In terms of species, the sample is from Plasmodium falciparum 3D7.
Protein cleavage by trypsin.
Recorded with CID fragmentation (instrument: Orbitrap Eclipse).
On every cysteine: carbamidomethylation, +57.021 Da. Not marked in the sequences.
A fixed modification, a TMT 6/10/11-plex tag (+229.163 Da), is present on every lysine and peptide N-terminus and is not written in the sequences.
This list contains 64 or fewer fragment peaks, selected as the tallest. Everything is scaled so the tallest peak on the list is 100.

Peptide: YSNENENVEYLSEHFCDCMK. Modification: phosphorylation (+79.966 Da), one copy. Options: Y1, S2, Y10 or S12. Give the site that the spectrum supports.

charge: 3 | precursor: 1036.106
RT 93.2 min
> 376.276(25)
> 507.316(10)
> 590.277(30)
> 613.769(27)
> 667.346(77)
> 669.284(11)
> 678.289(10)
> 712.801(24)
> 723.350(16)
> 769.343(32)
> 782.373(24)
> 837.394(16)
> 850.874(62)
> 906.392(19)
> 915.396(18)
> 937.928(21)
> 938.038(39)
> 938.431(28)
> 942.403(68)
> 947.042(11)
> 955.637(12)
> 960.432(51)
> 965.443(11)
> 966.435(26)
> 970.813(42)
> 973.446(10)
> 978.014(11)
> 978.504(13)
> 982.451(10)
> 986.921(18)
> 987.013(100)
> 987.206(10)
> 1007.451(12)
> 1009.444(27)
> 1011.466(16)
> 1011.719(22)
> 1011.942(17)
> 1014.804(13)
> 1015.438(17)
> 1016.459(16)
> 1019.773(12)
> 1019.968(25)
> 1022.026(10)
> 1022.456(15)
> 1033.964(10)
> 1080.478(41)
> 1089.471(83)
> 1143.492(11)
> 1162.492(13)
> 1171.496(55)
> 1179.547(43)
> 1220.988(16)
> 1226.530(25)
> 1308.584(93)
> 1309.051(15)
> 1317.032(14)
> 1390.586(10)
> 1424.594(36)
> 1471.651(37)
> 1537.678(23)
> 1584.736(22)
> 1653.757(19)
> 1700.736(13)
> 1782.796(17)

The modification is placed on S12, which gives YSNENENVEYLS[Phospho]EHFCDCMK. Ion evidence (b10 at 1471.651 and b11 at 1584.736) fits S12, not Y10. Localization to S12 is in line with b7 at 1080.478, b8 at 1179.547 and b9 at 1308.584; localization to S2 is not. A fit to b7 at 1080.478, b8 at 1179.547 and b9 at 1308.584 is obtained with S12 and not with Y1.

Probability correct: 0.99
Matched peaks:
m/z 376.28: y1
m/z 507.32: y2
m/z 613.77: y7(2+)
m/z 667.35: y3
m/z 669.28: y8-H2O(2+)
m/z 678.29: y8(2+)
m/z 712.80: y9-H3PO4(2+)
m/z 723.35: b4
m/z 769.34: y10-H3PO4(2+)
m/z 782.37: y4
m/z 837.39: b5
m/z 850.87: y11-H3PO4(2+)
m/z 915.40: y12-H3PO4(2+)
m/z 942.40: y5
m/z 960.43: b14-H3PO4(2+)
m/z 966.44: b6
m/z 1033.96: b15-H3PO4(2+)
m/z 1080.48: b7
m/z 1089.47: y6
m/z 1143.49: y16-H3PO4(2+)
m/z 1171.50: b17-H3PO4(2+)
m/z 1179.55: b8
m/z 1226.53: y7
m/z 1308.58: b9
m/z 1317.03: b19-H3PO4(2+)
m/z 1424.59: y9-H3PO4
m/z 1471.65: b10
m/z 1537.68: y10-H3PO4
m/z 1584.74: b11
m/z 1653.76: b12-H3PO4
m/z 1700.74: y11-H3PO4
m/z 1782.80: b13-H3PO4